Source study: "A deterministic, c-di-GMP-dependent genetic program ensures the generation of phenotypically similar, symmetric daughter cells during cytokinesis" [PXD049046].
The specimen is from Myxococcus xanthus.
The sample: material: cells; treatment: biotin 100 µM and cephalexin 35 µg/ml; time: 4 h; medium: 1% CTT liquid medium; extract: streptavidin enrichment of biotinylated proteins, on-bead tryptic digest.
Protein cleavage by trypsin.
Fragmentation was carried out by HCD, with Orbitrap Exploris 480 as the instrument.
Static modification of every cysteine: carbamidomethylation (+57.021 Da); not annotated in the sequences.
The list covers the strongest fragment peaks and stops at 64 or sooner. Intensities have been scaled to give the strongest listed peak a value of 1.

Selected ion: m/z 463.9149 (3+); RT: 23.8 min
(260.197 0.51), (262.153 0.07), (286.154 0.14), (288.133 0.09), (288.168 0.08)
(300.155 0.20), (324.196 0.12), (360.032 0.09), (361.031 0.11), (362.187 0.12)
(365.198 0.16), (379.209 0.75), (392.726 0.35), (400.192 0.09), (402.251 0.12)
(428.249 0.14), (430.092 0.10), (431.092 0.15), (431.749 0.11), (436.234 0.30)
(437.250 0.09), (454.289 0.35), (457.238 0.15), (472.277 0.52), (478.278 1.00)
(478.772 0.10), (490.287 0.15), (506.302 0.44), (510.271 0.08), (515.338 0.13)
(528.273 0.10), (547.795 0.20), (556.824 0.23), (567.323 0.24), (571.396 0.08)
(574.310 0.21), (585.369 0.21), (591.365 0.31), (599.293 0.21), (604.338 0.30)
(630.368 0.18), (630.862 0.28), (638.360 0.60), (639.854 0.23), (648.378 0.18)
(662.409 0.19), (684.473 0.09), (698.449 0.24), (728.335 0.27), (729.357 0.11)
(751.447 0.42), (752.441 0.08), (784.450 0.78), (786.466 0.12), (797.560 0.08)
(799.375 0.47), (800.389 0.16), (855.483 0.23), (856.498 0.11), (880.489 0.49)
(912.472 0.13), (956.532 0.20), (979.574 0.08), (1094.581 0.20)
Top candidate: VHQAYEALVFGR [99%]
Molecular formula: C64H96N18O17
Monoisotopic mass: 1388.7201 Da
Matched intensity: 28%
Backbone bonds with an ion: 7 of 11
Protein's organism: Myxococcus xanthus
Neutral mass: 1388.723 Da
Explained peaks: 300.155 b5++ | 362.187 y3-NH3+ | 365.198 b3+ | 379.209 y3+ | 400.192 b7++ | 436.234 b4+ | 478.278 y4+ | 591.365 y5+ | 599.293 b5+ | 662.409 y6+ | 728.335 b6+ | 799.375 b7+ | 912.472 b8+